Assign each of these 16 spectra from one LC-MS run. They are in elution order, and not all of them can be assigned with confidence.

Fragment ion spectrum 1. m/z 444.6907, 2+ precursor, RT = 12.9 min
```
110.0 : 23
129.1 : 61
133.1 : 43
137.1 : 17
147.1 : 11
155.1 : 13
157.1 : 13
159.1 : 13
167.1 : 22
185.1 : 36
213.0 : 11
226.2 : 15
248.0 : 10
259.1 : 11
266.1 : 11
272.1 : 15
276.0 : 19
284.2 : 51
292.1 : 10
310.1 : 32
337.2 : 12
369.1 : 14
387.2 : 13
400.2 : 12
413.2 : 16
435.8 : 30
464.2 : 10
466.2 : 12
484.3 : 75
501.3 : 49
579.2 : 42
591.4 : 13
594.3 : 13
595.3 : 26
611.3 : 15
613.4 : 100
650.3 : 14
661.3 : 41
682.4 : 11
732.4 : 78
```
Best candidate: DC(+57.02)EAEVR(+10.01) - firm, 99%
Mods: carbamidomethylation on C2 and a heavy SILAC label on R7 | Chemical formula: C27[13C]6H55N7[15N]4O15S | Intensity explained: 41% | Bond coverage: 5 of 6 | Order not shown by the fragments: D1-C2
Peak annotations:
* 185.1 = y1
* 284.2 = y2
* 413.2 = y3
* 484.3 = y4
* 613.4 = y5
* 276.0 = b2
* 167.1 = y1-H2O
* 266.1 = y2-H2O
* 466.2 = y4-H2O
* 595.3 = y5-H2O
* 248.0 = a2
* 387.2 = y6++ or b3-H2O
* 435.8 = precursor-H2O++

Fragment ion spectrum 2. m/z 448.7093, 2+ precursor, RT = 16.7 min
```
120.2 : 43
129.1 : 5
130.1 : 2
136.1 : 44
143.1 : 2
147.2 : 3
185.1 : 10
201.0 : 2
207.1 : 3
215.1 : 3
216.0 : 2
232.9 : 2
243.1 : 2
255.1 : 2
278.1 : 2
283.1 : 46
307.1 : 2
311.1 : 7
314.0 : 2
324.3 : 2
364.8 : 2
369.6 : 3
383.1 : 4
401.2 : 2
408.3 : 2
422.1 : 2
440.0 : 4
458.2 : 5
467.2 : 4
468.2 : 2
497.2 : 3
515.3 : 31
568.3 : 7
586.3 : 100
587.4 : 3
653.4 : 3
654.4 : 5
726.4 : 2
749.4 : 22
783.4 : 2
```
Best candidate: FYAGGSER(+10.01) - firm, 99%
Mods: a heavy SILAC label on R8 | Chemical formula: C33[13C]6H55N7[15N]4O13 | Intensity explained: 72% | Bond coverage: 7 of 7 | Taxon: Homo sapiens | Order not shown by the fragments: none
Peak annotations:
* 185.1 = y1
* 314.0 = y2
* 401.2 = y3
* 458.2 = y4
* 515.3 = y5
* 586.3 = y6
* 749.4 = y7
* 311.1 = b2
* 383.1 = y3-H2O
* 497.2 = y5-H2O
* 568.3 = y6-H2O
* 283.1 = a2
* 136.1 = immonium Y
* 587.4 = y6 M+1

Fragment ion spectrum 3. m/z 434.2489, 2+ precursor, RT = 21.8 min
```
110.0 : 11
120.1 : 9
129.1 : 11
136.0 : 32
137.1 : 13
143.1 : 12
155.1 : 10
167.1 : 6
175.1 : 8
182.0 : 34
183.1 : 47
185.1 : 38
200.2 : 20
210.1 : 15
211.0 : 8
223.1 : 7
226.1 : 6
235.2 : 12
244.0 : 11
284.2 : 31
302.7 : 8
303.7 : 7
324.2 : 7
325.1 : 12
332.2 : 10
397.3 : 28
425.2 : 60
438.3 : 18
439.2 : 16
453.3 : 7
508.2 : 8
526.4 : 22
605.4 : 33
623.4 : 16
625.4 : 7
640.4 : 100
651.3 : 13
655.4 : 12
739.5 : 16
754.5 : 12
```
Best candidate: QVNELVR(+10.01) - firm, 99%
Mods: a heavy SILAC label on R7 | Chemical formula: C30[13C]6H64N8[15N]4O12 | Intensity explained: 50% | Bond coverage: 6 of 6 | Taxon: Homo sapiens | Order not shown by the fragments: none
Peak annotations:
* 185.1 = y1
* 284.2 = y2
* 397.3 = y3
* 526.4 = y4
* 640.4 = y5
* 739.5 = y6
* 167.1 = y1-H2O
* 508.2 = y4-H2O
* 210.1 = b2-H2O
* 324.2 = b3-H2O
* 325.1 = b3-NH3
* 453.3 = b4-H2O
* 200.2 = a2
* 655.4 = a6
* 425.2 = precursor-H2O++

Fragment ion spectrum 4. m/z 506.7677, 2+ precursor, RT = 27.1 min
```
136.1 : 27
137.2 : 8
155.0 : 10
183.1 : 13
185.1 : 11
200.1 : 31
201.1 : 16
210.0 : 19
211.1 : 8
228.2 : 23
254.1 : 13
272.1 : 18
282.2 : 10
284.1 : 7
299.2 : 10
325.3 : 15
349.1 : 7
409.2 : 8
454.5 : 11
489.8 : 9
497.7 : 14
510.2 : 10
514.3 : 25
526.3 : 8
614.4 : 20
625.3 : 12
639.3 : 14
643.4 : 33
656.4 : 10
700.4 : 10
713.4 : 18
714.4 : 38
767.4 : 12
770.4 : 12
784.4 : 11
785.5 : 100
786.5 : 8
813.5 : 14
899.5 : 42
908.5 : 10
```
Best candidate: INAAEIESR(+10.01) - firm, 99%
Mods: a heavy SILAC label on R9 | Chemical formula: C35[13C]6H71N9[15N]4O16 | Intensity explained: 56% | Bond coverage: 7 of 8 | Taxon: Homo sapiens | Order not shown by the fragments: I6-E7
Peak annotations:
* 185.1 = y1
* 272.1 = y2
* 514.3 = y4
* 643.4 = y5
* 714.4 = y6
* 785.5 = y7
* 899.5 = y8
* 228.2 = b2
* 299.2 = b3
* 767.4 = y7-H2O
* 282.2 = b3-NH3
* 200.1 = a2
* 713.4 = a7
* 497.7 = precursor-H2O++
* 786.5 = y7 M+1

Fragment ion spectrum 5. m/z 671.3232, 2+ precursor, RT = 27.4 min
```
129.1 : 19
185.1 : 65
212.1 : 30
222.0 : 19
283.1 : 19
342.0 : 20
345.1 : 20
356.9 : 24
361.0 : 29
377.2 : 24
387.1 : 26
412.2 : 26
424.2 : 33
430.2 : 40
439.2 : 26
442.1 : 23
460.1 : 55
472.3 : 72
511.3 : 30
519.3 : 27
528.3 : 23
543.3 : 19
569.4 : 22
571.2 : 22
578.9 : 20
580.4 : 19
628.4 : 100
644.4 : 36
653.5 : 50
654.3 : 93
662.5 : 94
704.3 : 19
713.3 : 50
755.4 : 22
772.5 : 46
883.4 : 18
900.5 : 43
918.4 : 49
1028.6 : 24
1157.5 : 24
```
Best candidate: GQTHTLEDFQR(+10.01) - firm, 98%
Mods: a heavy SILAC label on R11 | Chemical formula: C50[13C]6H86N14[15N]4O20 | Intensity explained: 29% | Bond coverage: 5 of 10 | Taxon: Homo sapiens | Order not shown by the fragments: G1-Q2, T5-L6, E7-Q10
Peak annotations:
* 185.1 = y1
* 704.3 = y5
* 918.4 = y7
* 528.3 = y8++
* 578.9 = y9++
* 424.2 = b4
* 1157.5 = b10
* 519.3 = y8-H2O++
* 460.1 = y3 or y7++
* 662.5 = precursor-H2O++

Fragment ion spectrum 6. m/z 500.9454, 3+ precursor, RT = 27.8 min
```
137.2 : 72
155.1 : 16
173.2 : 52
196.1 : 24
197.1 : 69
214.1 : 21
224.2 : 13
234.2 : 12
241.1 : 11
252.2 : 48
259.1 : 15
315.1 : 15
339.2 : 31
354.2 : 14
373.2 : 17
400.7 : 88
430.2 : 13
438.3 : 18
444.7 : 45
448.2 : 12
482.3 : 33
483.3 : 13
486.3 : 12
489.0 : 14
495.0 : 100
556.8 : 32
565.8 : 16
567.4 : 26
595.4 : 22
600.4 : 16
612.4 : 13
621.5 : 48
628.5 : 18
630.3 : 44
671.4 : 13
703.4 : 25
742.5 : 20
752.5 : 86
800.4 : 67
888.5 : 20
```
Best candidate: QIEELK(+8.01)GQEVSPK(+8.01) - firm, 99%
Mods: a heavy SILAC label on K6 and a heavy SILAC label on K13 | Chemical formula: C52[13C]12H109N13[15N]4O23 | Intensity explained: 52% | Bond coverage: 9 of 12 | Taxon: Homo sapiens | Order not shown by the fragments: Q1-I2, E4-L5, G7-Q8
Peak annotations:
* 155.1 = y1
* 252.2 = y2
* 339.2 = y3
* 438.3 = y4
* 567.4 = y5
* 752.5 = y7
* 888.5 = y8
* 444.7 = y8++
* 565.8 = y10++
* 630.3 = y11++
* 137.2 = y1-H2O
* 234.2 = y2-H2O
* 224.2 = b2-H2O
* 354.2 = b3-NH3
* 482.3 = b4-H2O
* 595.4 = b5-H2O
* 214.1 = a2
* 495.0 = precursor-H2O+++
* 483.3 = b4-H2O M+1

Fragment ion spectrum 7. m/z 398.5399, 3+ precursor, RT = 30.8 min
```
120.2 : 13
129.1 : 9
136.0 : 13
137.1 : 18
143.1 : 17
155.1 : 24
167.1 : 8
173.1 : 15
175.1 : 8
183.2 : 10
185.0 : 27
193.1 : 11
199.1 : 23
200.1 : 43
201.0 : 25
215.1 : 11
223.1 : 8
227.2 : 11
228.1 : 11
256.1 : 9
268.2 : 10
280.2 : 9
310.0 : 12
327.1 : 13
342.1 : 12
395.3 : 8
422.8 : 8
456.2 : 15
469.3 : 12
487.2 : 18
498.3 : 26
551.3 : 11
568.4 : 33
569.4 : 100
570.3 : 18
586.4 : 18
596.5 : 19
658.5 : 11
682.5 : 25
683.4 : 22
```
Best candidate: IGDHITEC(+57.02)LK(+8.01) - tentative, 60%
Peak annotations:
* 155.1 = y1
* 268.2 = y2
* 658.5 = y5
* 137.1 = y1-H2O
* 143.1 = a2

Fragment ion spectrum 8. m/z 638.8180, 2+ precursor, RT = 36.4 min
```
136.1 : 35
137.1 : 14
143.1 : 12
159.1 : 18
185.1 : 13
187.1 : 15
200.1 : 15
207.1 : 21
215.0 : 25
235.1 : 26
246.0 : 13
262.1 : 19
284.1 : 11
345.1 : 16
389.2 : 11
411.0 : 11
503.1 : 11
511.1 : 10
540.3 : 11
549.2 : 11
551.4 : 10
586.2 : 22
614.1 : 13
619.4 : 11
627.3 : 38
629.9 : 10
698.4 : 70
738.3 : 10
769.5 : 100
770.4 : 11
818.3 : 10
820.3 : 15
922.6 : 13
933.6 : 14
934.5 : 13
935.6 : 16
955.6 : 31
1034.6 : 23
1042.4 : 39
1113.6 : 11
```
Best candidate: YASWAASQINR(+10.01) - firm, 99%
Mods: a heavy SILAC label on R11 | Chemical formula: C50[13C]6H83N13[15N]4O17 | Intensity explained: 50% | Bond coverage: 8 of 10 | Taxon: Homo sapiens | Order not shown by the fragments: Q8-N10
Peak annotations:
* 185.1 = y1
* 540.3 = y4
* 627.3 = y5
* 698.4 = y6
* 769.5 = y7
* 955.6 = y8
* 1042.4 = y9
* 1113.6 = y10
* 235.1 = b2
* 207.1 = a2
* 629.9 = precursor-H2O++
* 159.1 = immonium W
* 770.4 = y7 M+1

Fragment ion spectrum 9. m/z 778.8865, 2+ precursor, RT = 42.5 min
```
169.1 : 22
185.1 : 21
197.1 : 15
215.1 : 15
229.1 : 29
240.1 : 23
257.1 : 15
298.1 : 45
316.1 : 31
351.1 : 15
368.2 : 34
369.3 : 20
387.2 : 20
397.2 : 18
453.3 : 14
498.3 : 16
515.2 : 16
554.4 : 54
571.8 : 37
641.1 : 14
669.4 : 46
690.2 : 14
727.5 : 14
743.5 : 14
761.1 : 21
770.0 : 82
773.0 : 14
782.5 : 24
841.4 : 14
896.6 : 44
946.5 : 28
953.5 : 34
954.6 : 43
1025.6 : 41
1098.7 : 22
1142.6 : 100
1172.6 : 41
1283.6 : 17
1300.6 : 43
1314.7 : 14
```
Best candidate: QQQFENLDQQLR(+10.01) - firm, 99%
Mods: a heavy SILAC label on R12 | Chemical formula: C59[13C]6H103N17[15N]4O23 | Intensity explained: 50% | Bond coverage: 9 of 11 | Taxon: Homo sapiens | Order not shown by the fragments: none
Peak annotations:
* 185.1 = y1
* 298.1 = y2
* 554.4 = y4
* 669.4 = y5
* 782.5 = y6
* 896.6 = y7
* 1025.6 = y8
* 1172.6 = y9
* 1300.6 = y10
* 257.1 = b2
* 1283.6 = y10-NH3
* 240.1 = b2-NH3
* 368.2 = b3-NH3
* 515.2 = b4-NH3
* 229.1 = a2
* 770.0 = precursor-H2O++

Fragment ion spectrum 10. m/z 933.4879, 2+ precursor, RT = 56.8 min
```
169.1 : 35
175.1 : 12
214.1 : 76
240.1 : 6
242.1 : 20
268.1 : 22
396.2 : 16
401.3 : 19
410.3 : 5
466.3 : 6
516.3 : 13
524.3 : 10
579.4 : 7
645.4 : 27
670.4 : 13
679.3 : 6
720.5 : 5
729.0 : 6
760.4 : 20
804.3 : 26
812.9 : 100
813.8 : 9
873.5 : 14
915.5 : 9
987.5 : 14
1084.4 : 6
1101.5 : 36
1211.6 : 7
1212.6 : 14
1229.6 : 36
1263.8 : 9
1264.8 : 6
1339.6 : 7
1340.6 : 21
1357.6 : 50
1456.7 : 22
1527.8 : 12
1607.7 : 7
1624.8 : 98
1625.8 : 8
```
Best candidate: (+57.02)-ALPAVQQNNLDEDLIR - tentative, 55%
Peak annotations:
* 175.1 = y1
* 401.3 = y3
* 516.3 = y4
* 645.4 = y5
* 760.4 = y6
* 873.5 = y7
* 987.5 = y8
* 1101.5 = y9
* 1229.6 = y10
* 1357.6 = y11
* 679.3 = y11++
* 1456.7 = y12
* 729.0 = y12++
* 1527.8 = y13
* 1624.8 = y14
* 812.9 = y14++
* 242.1 = b2
* 410.3 = b4
* 1084.4 = y9-NH3
* 1211.6 = y10-H2O
* 1212.6 = y10-NH3
* 1339.6 = y11-H2O
* 1340.6 = y11-NH3
* 670.4 = y11-H2O++
* 1607.7 = y14-NH3
* 214.1 = a2
* 1625.8 = y14 M+1

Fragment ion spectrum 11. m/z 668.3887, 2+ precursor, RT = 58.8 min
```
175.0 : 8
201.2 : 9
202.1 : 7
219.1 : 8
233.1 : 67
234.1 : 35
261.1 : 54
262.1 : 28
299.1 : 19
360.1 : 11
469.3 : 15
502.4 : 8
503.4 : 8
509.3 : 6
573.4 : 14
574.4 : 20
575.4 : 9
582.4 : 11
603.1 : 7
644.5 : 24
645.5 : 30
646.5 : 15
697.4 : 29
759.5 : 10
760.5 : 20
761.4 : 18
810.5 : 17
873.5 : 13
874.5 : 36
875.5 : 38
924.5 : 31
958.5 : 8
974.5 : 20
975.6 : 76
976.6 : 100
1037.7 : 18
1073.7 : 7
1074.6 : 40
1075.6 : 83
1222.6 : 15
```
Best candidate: LGQLNIDISNIK(+8.01) - good, 90%
Mods: a heavy SILAC label on K12 | Chemical formula: C52[13C]6H102N14[15N]2O19 | Intensity explained: 19% | Bond coverage: 7 of 11 | Taxon: Homo sapiens | Order not shown by the fragments: G2-Q3, S9-K12
Peak annotations:
* 469.3 = y4
* 582.4 = y5
* 697.4 = y6
* 810.5 = y7
* 924.5 = y8
* 1037.7 = y9
* 1222.6 = y11
* 299.1 = b3
* 574.4 = y10-H2O++
* 603.1 = y11-H2O++
* 509.3 = b5-NH3

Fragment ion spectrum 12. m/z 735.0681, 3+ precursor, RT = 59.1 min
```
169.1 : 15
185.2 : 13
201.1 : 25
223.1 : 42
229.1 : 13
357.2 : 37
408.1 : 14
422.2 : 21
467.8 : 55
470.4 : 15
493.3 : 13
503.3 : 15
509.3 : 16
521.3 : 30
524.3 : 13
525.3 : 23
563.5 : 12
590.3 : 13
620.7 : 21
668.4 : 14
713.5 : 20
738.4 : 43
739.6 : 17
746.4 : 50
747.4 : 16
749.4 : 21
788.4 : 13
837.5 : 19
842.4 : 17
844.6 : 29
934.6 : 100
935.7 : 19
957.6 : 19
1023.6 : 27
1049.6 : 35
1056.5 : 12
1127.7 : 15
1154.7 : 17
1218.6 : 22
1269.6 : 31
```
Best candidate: LAQAHPAGPPTLDPVNDLQLK(+8.01) - firm, 99%
Mods: a heavy SILAC label on K21 | Chemical formula: C92[13C]6H159N25[15N]2O30 | Intensity explained: 57% | Bond coverage: 9 of 20 | Taxon: Homo sapiens | Order not shown by the fragments: L1-A2, Q3-H5, P6-G8, P10-L12, N16-D17, L18-K21
Peak annotations:
* 509.3 = y4
* 738.4 = y6
* 837.5 = y7
* 934.6 = y8
* 467.8 = y8++
* 1049.6 = y9
* 525.3 = y9++
* 842.4 = y16++
* 185.2 = b2
* 746.4 = b8
* 422.2 = b9++
* 1154.7 = b12
* 1269.6 = b13
* 503.3 = b5-H2O
* 493.3 = a5
* 590.3 = a6
* 521.3 = b5 or b11++
* 747.4 = b8 M+1
* 935.7 = y8 M+1

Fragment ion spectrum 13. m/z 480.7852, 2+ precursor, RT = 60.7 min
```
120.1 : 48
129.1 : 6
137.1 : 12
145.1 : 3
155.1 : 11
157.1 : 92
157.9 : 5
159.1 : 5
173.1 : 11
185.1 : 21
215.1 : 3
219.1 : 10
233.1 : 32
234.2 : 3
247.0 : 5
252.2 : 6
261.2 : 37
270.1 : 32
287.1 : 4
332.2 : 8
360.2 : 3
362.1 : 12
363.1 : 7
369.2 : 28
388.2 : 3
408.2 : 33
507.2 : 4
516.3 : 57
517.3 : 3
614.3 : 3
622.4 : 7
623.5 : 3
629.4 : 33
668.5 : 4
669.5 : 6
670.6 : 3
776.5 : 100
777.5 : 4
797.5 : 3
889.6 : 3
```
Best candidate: AIFLFVDK(+8.01) - firm, 99%
Mods: a heavy SILAC label on K8 | Chemical formula: C42[13C]6H73N7[15N]2O11 | Intensity explained: 68% | Bond coverage: 7 of 7 | Taxon: Homo sapiens | Order not shown by the fragments: none
Peak annotations:
* 155.1 = y1
* 270.1 = y2
* 369.2 = y3
* 516.3 = y4
* 629.4 = y5
* 776.5 = y6
* 889.6 = y7
* 185.1 = b2
* 332.2 = b3
* 137.1 = y1-H2O
* 252.2 = y2-H2O
* 157.1 = a2
* 120.1 = immonium F
* 517.3 = y4 M+1
* 777.5 = y6 M+1

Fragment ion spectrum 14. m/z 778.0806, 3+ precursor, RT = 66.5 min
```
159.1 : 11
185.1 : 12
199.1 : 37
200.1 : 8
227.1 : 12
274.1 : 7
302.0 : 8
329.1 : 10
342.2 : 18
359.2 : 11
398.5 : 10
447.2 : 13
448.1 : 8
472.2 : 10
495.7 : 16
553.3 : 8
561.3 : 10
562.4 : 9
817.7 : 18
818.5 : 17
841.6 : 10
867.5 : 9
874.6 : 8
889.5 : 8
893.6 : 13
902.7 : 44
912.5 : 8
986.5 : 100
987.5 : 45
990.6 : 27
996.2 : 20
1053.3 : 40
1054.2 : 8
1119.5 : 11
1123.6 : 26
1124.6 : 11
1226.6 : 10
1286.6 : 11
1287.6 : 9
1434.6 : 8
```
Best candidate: TSPPGPAPGPGLALEPPPGLASWR(+10.01) - tentative, 60%
Peak annotations:
* 185.1 = y1
* 447.2 = y8++
* 990.6 = y9
* 495.7 = y9++
* 1119.5 = y10
* 817.7 = b18++
* 902.7 = b20++
* 1286.6 = y12-NH3
* 889.5 = y18-H2O++
* 841.6 = b10-H2O
* 893.6 = y8 or b20-H2O++
* 159.1 = immonium W
* 1287.6 = y12-NH3 M+1

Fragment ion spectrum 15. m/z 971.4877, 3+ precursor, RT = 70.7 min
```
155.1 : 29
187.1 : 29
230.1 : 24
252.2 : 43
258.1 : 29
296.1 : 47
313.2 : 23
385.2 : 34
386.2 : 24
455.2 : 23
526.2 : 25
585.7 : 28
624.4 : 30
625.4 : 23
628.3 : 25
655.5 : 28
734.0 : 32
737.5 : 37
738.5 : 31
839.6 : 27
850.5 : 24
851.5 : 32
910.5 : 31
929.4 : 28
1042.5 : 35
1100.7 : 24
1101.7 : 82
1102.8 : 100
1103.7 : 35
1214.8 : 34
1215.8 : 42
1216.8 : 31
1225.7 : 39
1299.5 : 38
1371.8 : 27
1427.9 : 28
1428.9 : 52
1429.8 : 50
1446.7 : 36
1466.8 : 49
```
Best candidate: TLEEGHDFIQEFPGSPAFAALTSIAQK(+8.01) - good, 90%
Mods: a heavy SILAC label on K27 | Chemical formula: C126[13C]6H198N30[15N]2O42 | Intensity explained: 32% | Bond coverage: 10 of 26 | Taxon: Homo sapiens | Order not shown by the fragments: T1-F8, P13-S15, P16-F18, A20-L21, T22-Q26
Peak annotations:
* 155.1 = y1
* 655.5 = y6
* 839.6 = y8
* 910.5 = y9
* 1225.7 = y12
* 1466.8 = y15
* 734.0 = y15++
* 929.4 = b8
* 1042.5 = b9
* 585.7 = b10++
* 1299.5 = b11
* 1446.7 = b12
* 455.2 = b4-H2O
* 187.1 = a2

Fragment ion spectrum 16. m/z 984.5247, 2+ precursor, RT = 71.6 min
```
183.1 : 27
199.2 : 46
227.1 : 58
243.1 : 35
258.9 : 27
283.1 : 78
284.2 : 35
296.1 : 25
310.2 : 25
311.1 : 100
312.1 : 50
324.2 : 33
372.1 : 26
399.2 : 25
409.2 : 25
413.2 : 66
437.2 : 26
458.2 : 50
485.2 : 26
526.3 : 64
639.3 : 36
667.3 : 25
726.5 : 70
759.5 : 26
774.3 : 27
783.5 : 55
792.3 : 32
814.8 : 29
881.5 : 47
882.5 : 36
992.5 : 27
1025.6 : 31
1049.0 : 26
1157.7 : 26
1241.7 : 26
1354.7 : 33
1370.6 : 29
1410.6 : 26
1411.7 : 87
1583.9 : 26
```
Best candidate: LLEELEDTWLPYLTPK(+8.01) - good, 85%
Mods: a heavy SILAC label on K16 | Chemical formula: C87[13C]6H142N16[15N]2O28 | Intensity explained: 18% | Bond coverage: 6 of 15 | Taxon: Homo sapiens | Order not shown by the fragments: D7-T8, W9-L10, P11-K16
Peak annotations:
* 726.5 = y6
* 1025.6 = y8
* 1241.7 = y10
* 1370.6 = y11
* 227.1 = b2
* 485.2 = b4
* 199.2 = a2

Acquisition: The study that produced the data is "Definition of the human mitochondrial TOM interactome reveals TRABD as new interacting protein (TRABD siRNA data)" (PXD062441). Source organism: Homo sapiens. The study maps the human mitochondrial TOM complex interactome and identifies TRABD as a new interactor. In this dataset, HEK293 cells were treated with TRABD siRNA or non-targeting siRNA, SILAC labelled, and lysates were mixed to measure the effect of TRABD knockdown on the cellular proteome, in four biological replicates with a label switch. Recorded for this sample: strain: HEK293 Flp-In T-REx; material: whole cell lysate; medium: SILAC DMEM high glucose with 10% dialyzed FBS; time: 72 h after siRNA transfection; silac mix: TRABD siRNA versus non-targeting siRNA. The digesting enzyme was trypsin. How were the spectra acquired? On Orbitrap Ascend, using HCD. Fragment tolerance: 0.5 m/z.